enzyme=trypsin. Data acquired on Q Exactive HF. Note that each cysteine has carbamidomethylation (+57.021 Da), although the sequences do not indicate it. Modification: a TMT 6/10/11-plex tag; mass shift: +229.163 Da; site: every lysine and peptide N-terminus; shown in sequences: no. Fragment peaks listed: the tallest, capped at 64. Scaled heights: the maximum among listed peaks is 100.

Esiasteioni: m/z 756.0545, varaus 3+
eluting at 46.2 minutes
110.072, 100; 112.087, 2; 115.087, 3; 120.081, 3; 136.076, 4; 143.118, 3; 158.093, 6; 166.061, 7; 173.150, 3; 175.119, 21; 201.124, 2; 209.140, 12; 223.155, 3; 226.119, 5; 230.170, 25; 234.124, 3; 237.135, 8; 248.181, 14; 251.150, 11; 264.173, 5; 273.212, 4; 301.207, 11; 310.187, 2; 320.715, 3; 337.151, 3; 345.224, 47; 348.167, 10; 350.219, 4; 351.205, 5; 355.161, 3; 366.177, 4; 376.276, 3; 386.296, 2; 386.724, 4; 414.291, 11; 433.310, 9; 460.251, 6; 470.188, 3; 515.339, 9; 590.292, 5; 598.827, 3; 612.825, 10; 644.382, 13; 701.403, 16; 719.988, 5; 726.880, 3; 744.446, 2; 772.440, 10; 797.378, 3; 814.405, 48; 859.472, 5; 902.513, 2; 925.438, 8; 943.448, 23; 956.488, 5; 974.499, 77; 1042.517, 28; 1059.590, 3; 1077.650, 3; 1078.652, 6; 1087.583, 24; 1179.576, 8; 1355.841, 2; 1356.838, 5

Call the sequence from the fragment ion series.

The 3+ precursor ion, m/z 756.0545, has neutral mass 2265.142 Da.

The y ions, taken from the C-terminus, build up from water plus a proton (19.018):
y1 175.119: +156.101 = R
y3 345.224: +170.105 = possibly A + V, or G + L/I (order not shown)
y4 460.251: +115.027 = D
y? 814.405: +354.154 = a gap of unknown composition
y? 943.448: +129.043 = E
y? 1042.517: +99.069 = V
y? 1179.576: +137.059 = H
Step from the final y ion to the whole peptide (MH+): 1086.57 = a gap of unknown composition

From a start of one proton (1.007), the b ions read from the N-terminal end:
b1 301.207: +300.200 = A with the terminal +229.16
b2 414.291: +113.084 = L/I
b3 515.339: +101.048 = T
b4 644.382: +129.043 = E
b5 701.403: +57.021 = G
b6 772.440: +71.037 = A
b7 859.472: +87.032 = S
b8 974.499: +115.027 = D
b9 1087.583: +113.084 = L/I

Reading, N- to C-terminus: ALTEGASDLHVE[354.154]D[170.105]R (unresolved stretches are given as masses). Any L could be I.

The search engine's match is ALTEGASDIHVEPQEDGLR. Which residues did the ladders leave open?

354.154 = PQE (calculated 354.154)
170.105 = GL (calculated 170.106)
The whole peptide comes to 2265.144 Da, against 2265.142 measured.

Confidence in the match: 99%
Peak annotations:
110.072: immonium H
112.087: immonium R-NH3
158.093: y1-NH3+
175.119: y1+
209.140: int. HV-CO
223.155: int. IH-CO
226.119: int. PQ
230.170: whole tag
237.135: int. HV
251.150: int. IH
273.212: a1+
301.207: b1+
337.151: int. EPQ-H2O
345.224: y3+
350.219: int. IHV
355.161: int. EPQ
366.177: int. DIH
386.296: a2+
414.291: b2+
460.251: y4+
470.188: int. PQED
515.339: b3+
590.292: y10++
612.825: b10++
644.382: b4+
701.403: b5+
726.880: b12++
744.446: a6+
772.440: b6+
797.378: y7-NH3+
814.405: y7+
859.472: b7+
925.438: y8-H2O+
943.448: y8+
956.488: b8-H2O+
974.499: b8+
1042.517: y9+
1059.590: a9+
1087.583: b9+
1179.576: y10+